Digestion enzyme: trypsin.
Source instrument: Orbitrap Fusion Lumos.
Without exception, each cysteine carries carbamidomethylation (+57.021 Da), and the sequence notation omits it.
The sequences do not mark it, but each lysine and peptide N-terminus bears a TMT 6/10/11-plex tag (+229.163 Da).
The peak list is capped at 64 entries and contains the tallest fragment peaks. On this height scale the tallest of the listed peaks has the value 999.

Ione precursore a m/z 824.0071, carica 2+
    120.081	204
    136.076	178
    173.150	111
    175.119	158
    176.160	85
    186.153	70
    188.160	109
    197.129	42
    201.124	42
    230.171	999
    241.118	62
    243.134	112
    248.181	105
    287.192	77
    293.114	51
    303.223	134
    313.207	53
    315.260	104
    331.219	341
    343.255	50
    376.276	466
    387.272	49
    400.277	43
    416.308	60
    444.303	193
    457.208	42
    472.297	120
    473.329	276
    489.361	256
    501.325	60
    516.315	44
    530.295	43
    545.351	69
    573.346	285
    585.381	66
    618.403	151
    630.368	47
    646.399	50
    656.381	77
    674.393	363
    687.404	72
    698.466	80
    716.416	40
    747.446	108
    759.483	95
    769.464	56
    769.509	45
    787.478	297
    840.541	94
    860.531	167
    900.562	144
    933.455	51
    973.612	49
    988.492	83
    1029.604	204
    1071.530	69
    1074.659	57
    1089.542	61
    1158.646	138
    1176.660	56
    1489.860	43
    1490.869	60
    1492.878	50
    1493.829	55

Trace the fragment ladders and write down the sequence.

Precursor: m/z 824.0071; charge: 2+; neutral mass: 1646.000 Da.

y ions read from the C-terminal end; the starting point is water plus a proton (19.018):
y1 376.276: +357.258 = K(+229.16)
y2 489.361: +113.085 = L/I
y3 618.403: +129.042 = E
y4 747.446: +129.043 = E
y5 860.531: +113.085 = L/I
y6 973.612: +113.081 = L/I
y7 1074.659: +101.047 = T
Last y ion to MH+: 572.35 = a gap, left open

Beginning at a proton (1.007), read the b ions from the N-terminus:
b1 331.219: +330.212 = T with the terminal +229.16
b2 444.303: +113.084 = L/I
b3 573.346: +129.043 = E
b4 674.393: +101.047 = T
b5 787.478: +113.085 = L/I
b6 900.562: +113.084 = L/I
b7 1029.604: +129.042 = E
b8 1158.646: +129.042 = E
From the final b ion to the full peptide (MH+, water subtracted): 470.35 = a gap that could be K(+229.16) + L/I

Calculated mass 1645.991 Da; matched peptide TLETLLEEIK. Telling L from I takes more than these masses.

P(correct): 99%
Assigned peaks: 230.17 is cleaved tag, 243.13 is internal LE, 303.22 is a1, 331.22 is b1, 376.28 is y1, 416.31 is a2, 444.30 is b2, 489.36 is y2, 545.35 is a3, 573.35 is b3, 618.40 is y3, 646.40 is a4, 656.38 is b4-H2O, 674.39 is b4, 747.45 is y4, 759.48 is a5, 769.46 is b5-H2O, 787.48 is b5, 860.53 is y5, 900.56 is b6, 973.61 is y6, 1029.60 is b7, 1074.66 is y7, 1158.65 is b8